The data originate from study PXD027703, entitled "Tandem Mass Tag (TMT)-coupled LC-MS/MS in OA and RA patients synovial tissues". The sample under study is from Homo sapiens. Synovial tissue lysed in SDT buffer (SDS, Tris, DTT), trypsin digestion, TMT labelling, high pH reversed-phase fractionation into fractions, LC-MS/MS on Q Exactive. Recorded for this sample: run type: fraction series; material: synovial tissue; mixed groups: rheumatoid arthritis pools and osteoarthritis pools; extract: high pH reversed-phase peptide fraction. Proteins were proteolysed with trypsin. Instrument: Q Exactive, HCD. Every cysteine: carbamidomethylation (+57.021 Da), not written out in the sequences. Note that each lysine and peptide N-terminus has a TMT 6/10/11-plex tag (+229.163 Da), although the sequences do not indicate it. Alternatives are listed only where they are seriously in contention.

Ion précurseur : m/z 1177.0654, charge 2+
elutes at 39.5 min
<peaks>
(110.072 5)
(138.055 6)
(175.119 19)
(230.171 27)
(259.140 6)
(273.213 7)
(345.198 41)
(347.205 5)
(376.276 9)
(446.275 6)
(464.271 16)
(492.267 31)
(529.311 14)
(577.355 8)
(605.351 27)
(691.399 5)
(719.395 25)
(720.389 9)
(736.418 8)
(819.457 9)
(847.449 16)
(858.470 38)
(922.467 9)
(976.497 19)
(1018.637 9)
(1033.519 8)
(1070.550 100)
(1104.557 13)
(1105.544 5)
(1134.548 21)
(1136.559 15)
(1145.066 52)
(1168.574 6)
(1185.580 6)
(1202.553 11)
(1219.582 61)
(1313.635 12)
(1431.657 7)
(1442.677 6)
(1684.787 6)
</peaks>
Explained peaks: 175.119: y1 +R, 347.205: y3 +AT, 446.275: y4 +V, 922.467: y8, 1134.548: y10 +PD, 345.198: b1 +D, 492.267: b2 +F, 605.351: b3 +L, 719.395: b4 +N, 847.449: b5 +Q, 976.497: b6 +E, 1033.519: b7 +G, 1104.557: b8 +A, 1219.582: b9 +D, 1431.657: b11 +PD, 259.140: y2-NH3, 529.311: y5-CH4SO, 858.470: y8-CH4SO, 1070.550: y10-CH4SO, 1185.580: y11-CH4SO, 1313.635: y13-CH4SO, 1442.677: y14-CH4SO, 1684.787: y16-CH4SO, 1202.553: b9-NH3, 464.271: a2, 577.355: a3, 691.399: a4, 819.457: a5, 1145.066: p-CH4SO++, 230.171: whole tag
Best candidate: DFLNQEGADPDSIEM[Oxidation]VATR
Certainty: 99%
PTMs: oxidation on M15
Molecular formula: C96[13C]4H158N25[15N]O37S
Calculated monoisotopic mass: 2352.1106 Da
Source protein: Laminin subunit beta-2 (LAMB2, P55268)
Residues: 1521-1539
Neutral mass: 2352.116 Da